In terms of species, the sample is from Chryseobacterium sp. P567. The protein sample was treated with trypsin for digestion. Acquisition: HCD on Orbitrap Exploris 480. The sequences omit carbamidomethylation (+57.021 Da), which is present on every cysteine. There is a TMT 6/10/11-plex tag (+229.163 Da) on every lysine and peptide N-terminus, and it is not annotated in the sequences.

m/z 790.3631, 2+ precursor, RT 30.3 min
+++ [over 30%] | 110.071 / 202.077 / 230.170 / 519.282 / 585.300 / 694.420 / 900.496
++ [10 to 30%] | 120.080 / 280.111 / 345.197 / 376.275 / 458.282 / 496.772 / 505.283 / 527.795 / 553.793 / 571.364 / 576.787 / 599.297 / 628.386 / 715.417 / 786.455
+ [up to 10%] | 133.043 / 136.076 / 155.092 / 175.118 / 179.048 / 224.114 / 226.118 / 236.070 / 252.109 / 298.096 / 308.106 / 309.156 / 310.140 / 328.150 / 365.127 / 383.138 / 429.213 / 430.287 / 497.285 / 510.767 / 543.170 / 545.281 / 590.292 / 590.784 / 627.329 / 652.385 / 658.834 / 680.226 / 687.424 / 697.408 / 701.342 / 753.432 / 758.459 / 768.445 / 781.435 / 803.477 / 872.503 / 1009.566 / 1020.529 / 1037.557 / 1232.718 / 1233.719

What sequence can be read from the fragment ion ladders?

A precursor at m/z 790.3631 with charge 2+ means a neutral mass of 1578.712 Da.

y ladder from the C-terminus, baseline water + proton = 19.018:
y1 179.048: +160.030 = C(+57.02)
y2 236.070: +57.022 = G
y3 383.138: +147.068 = F
y4 543.170: +160.032 = C(+57.02)
y5 680.226: +137.056 = H
Interval from the last y ion to the full peptide (MH+): 899.49 = a gap of unknown composition

b ladder (N-terminus first), start = proton (1.007):
b1 345.197: +344.190 = D with the terminal +229.16
b2 458.282: +113.085 = L/I
b3 571.364: +113.082 = L/I
b4 628.386: +57.022 = G
b5 715.417: +87.031 = S
b6 786.455: +71.038 = A
b7 900.496: +114.041 = N
b8 1037.557: +137.061 = H

The peptide that matches is DILGSANHCFGC, with a calculated mass of 1578.712 Da. The masses do not tell L from I, so that choice is not read from the ladders.

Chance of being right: 0.99
What each peak is: 110.071 (immonium H); 120.080 (immonium F); 133.043 (immonium C(cam)); 179.048 (y1); 224.114 (internal NH-28); 230.170 (tag ion); 236.070 (y2); 252.109 (internal NH); 280.111 (internal CF-28); 298.096 (internal HC); 308.106 (internal CF); 345.197 (b1); 365.127 (y3-18); 383.138 (y3); 430.287 (a2); 458.282 (b2); 510.767 (b8-17^2); 519.282 (b8^2); 543.170 (y4); 571.364 (b3); 590.292 (b9-18^2); 590.784 (b9-17^2); 599.297 (b9^2); 628.386 (b4); 680.226 (y5); 687.424 (a5); 697.408 (b5-18); 701.342 (b11^2); 715.417 (b5); 758.459 (a6); 768.445 (b6-18); 786.455 (b6); 872.503 (a7); 900.496 (b7); 1009.566 (a8); 1020.529 (b8-17); 1037.557 (b8)